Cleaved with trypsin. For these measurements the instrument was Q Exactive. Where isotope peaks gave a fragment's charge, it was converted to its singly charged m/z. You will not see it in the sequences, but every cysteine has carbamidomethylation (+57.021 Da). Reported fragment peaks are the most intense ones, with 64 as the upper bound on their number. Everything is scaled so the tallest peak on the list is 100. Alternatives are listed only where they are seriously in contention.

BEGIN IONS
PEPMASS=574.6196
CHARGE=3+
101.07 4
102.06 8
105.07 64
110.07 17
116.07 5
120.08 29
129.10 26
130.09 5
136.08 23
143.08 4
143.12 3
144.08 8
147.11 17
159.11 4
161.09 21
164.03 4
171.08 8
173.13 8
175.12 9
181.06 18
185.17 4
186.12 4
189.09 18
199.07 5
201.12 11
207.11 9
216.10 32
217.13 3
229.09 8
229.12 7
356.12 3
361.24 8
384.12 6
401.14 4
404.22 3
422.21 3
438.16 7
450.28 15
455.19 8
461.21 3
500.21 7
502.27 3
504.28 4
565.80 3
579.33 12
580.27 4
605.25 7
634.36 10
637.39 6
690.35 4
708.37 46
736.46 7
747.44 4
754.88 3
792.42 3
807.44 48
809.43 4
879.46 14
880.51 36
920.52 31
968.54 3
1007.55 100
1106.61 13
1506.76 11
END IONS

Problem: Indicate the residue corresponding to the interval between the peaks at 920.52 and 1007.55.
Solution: The difference is 87.03, which corresponds to serine (S), residue mass 87.03.

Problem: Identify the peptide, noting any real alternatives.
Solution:
1. SQGDNNVSLVEEFRK (prob. 99%)

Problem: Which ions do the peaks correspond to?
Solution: 101.07 Imm-Q, 102.06 Imm-E, 120.08 Imm-F, 129.10 y1-H2O, 130.09 y1-NH3, 147.11 y1, 173.13 SL-CO internal, 199.07 b2-NH3, 201.12 SL internal, 216.10 b2, 217.13 y3-NH3^2, 229.09 NN internal, 229.12 VE internal, 401.14 GDNN internal, 404.22 y6^2, 450.28 y3, 504.28 y8^2, 579.33 y4, 690.35 y5-H2O, 708.37 y5, 807.44 y6, 920.52 y7, 1007.55 y8, 1106.61 y9, 1506.76 y13

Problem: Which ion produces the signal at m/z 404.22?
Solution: m/z 404.22 is identified as y6^2, representing the last 6 residues (VEEFRK), charge 2+.

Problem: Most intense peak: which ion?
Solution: Peak at m/z 1007.55, assigned y8: the last 8 residues (SLVEEFRK), charge 1+.